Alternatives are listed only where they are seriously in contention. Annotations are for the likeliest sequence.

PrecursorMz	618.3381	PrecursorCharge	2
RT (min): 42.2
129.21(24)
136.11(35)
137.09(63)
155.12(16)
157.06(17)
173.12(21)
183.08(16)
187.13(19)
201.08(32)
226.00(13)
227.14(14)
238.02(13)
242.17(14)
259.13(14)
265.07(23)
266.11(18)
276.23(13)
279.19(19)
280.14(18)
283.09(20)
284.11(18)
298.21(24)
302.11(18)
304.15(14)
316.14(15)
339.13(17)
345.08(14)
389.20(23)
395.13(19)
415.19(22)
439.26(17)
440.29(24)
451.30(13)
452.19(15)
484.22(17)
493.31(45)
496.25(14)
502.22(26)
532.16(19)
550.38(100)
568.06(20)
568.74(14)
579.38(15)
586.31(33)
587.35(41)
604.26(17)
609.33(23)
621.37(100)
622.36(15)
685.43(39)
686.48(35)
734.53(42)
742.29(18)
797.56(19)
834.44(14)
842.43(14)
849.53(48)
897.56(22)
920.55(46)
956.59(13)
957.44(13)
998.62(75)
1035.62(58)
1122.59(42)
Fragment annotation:
y1 +K[Label:13C(6)15N(2)]: 155.12
y2 +Q: 283.09
y4 +PL: 493.31
y5 +G: 550.38
y6 +A: 621.37
y7 +L: 734.53
y8 +D: 849.53
y9 +A: 920.55
y10 +D: 1035.62
y11 +S: 1122.59
b2 +LS: 201.08
b3 +D: 316.14
b5 +AD: 502.22
y1-H2O: 137.09
b2-H2O: 183.08
b3-H2O: 298.21
b5-H2O: 484.22
a2: 173.12
precursor-H2O^2+: 609.33
y6 iso1: 622.36
Sequence: LSDADLAGPLQK[Label:13C(6)15N(2)]
ID confidence: confident, 99%
Mass error: -2.6 ppm
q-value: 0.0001
Measured neutral mass: 1234.662 Da
Order not shown by the fragments: P9-L10

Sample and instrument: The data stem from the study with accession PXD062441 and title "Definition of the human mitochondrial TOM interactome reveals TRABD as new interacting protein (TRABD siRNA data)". Sample from Homo sapiens. Sample conditions: strain: HEK293 Flp-In T-REx; material: whole cell lysate; medium: SILAC DMEM high glucose with 10% dialyzed FBS; time: 72 h after siRNA transfection; silac mix: TRABD siRNA versus non-targeting siRNA. The enzyme used for digestion was trypsin. These are HCD spectra acquired on Orbitrap Ascend. Low-resolution MS/MS; allow 0.5 m/z on fragment masses.